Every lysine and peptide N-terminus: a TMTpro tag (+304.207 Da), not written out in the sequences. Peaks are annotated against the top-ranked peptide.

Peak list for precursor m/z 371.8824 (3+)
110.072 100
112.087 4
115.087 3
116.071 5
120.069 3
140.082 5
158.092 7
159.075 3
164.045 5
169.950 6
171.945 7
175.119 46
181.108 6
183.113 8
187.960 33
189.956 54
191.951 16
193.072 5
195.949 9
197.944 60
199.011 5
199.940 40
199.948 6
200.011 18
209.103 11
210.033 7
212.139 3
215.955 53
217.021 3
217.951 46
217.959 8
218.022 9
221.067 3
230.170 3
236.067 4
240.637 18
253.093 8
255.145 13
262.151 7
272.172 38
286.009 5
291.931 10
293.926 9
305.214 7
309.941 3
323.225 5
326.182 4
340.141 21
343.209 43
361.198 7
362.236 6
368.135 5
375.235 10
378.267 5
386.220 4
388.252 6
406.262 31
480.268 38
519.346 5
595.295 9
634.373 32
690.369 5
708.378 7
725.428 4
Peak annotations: imm H 110.072; imm R-NH3 112.087; y1-NH3 158.092; y1 175.119; internal HA-CO 181.108; internal HA 209.103; y4++ 240.637; internal DH 253.093; y2-NH3 255.145; y2 272.172; tag ion 305.214; y3-NH3 326.182; y3 343.209; a1 378.267; b4++ 386.220; b1 406.262; y4 480.268; b2 519.346; y5 595.295; b3 634.373; y6-H2O 690.369; y6 708.378
Candidate: TLDHAPR, probability 0.99
Formula: C42[13C]7H81N13[15N]2O14 | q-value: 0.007 | Source protein: Titin (TTN, Q8WZ42) | Residues: 33296-33302 | Organism: Homo sapiens | Specificity: one end was not made by the enzyme | Order not fixed by the main ion series: none

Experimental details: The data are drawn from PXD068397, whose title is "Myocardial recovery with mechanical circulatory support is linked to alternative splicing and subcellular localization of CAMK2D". Organism of origin: Homo sapiens. Enzymatic digestion was performed using trypsin. The experiment used Q Exactive HF-X as its mass spectrometer. Fragment peaks have been charge-reduced to 1+ wherever their charge could be determined.